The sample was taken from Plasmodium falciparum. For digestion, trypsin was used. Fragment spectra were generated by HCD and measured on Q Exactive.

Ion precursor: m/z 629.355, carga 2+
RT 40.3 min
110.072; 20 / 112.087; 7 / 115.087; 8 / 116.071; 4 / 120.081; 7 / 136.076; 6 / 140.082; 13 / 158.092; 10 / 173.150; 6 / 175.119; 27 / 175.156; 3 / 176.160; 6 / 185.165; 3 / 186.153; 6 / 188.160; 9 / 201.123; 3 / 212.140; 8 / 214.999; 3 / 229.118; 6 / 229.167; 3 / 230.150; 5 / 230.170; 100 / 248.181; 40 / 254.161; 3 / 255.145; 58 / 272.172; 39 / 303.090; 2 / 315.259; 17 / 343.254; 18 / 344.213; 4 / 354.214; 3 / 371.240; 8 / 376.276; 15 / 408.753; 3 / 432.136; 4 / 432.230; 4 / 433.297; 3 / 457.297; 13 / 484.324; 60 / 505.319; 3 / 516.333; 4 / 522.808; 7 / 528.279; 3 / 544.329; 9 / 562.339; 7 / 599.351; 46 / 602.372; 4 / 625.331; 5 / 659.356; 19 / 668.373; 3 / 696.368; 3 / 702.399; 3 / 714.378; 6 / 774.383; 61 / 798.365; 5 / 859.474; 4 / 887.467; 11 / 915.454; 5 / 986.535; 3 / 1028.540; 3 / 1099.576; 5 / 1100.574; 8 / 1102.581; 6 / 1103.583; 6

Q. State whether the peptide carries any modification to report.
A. Yes. On the peptide: a TMT 6/10/11-plex tag on the N-terminus and deamidation on N4.

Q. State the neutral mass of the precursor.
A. From (m/z − 1.00728) × 2 we get 1256.695 Da.

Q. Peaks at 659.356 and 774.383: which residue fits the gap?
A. gap=115.027; residue=aspartate (D); residue mass=115.027

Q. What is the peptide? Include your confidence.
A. [+229.1629]-LNSN[+0.9840]DIVPR
Confidence in the match: 0.99

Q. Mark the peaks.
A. y1 at 175.12; y2 at 272.17; y3 at 371.24; y4 at 484.32; y5 at 599.35; y6 at 714.38; y8 at 915.45; b1 at 343.25; b2 at 457.30; b3 at 544.33; b4 at 659.36; b5 at 774.38; b6 at 887.47; b7 at 986.54; y1-NH3 at 158.09; y2-H2O at 254.16; y2-NH3 at 255.15; y3-NH3 at 354.21; y6-H2O at 696.37; a1 at 315.26; a3 at 516.33; a6 at 859.47; DI-CO internal at 201.12; DI internal at 229.12; NSN[+0.9840]D internal at 432.14; imm. R-NH3 at 112.09; cleaved tag at 230.17

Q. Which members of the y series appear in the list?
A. y1, y2, y3, y4, y5, y6 and y8.

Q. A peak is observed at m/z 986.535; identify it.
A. What appears at m/z 986.535 is b7, namely the first 7 residues (LNSNDIV), charge 1+.

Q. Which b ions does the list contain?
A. b1, b2, b3, b4, b5, b6 and b7.

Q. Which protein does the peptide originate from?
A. Kelch domain-containing protein, putative (PF3D7_1125800, Q8IIA6), residues 225 to 233.